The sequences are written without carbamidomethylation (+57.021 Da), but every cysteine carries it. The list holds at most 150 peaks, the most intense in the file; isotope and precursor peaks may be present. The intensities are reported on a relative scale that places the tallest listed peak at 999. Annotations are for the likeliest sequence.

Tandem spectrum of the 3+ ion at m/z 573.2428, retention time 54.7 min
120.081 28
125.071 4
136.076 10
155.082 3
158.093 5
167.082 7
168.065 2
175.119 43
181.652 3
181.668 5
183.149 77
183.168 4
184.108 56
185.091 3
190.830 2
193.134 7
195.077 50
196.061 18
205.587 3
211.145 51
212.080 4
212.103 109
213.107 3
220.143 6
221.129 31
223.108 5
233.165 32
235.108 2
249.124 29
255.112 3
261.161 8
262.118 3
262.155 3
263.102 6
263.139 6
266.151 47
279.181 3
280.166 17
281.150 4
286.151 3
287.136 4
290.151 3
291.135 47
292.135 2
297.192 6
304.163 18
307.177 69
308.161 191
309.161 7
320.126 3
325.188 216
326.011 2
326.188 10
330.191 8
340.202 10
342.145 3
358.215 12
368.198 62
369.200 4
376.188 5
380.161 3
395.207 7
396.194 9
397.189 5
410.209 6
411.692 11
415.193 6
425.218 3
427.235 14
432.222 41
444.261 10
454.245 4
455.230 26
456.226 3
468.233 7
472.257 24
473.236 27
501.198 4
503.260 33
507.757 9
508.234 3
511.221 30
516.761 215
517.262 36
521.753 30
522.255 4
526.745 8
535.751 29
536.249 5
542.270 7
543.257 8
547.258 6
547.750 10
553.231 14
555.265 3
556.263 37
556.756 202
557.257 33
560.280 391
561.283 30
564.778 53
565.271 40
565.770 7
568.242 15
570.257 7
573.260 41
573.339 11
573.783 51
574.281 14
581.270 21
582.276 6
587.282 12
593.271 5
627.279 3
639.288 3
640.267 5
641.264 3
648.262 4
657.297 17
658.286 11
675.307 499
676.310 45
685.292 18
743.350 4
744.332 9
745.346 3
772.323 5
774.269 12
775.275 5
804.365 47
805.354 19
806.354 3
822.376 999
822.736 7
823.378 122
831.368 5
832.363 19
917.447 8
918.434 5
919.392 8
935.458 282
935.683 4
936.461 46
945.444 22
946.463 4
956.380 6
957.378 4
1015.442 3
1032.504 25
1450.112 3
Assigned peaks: y5^2+ at 291.135 | y1 at 175.119 | y5 at 581.270 | b7 at 774.269 | Imm-Y at 136.076 | y6 at 744.332 | y3 at 395.207 | b9-H2O at 956.380 | y5 isotope at 582.276 | y7 at 831.368 | b7 isotope at 775.275 | y1-NH3 at 158.093 | b9-H2O isotope at 957.378
Matches: {"DYAHDGDISYGEYGR": "tentative, 60%"}
Likely also present: NPLFDGAQER (2+), giving b2 at 212.103 | y2 at 304.163 | b3 at 325.188 | y3 at 432.222 | b4 at 472.257 | y4 at 503.260 | y5 at 560.280 | b5 at 587.282 | y6 at 675.307 | y7 at 822.376 | y8 at 935.458 | y9 at 1032.504

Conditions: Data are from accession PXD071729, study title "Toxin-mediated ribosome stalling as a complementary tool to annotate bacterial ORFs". Taxon: Mycobacterium tuberculosis H37Rv. Proteins were digested with trypsin. Mass spectrometer: Orbitrap Eclipse.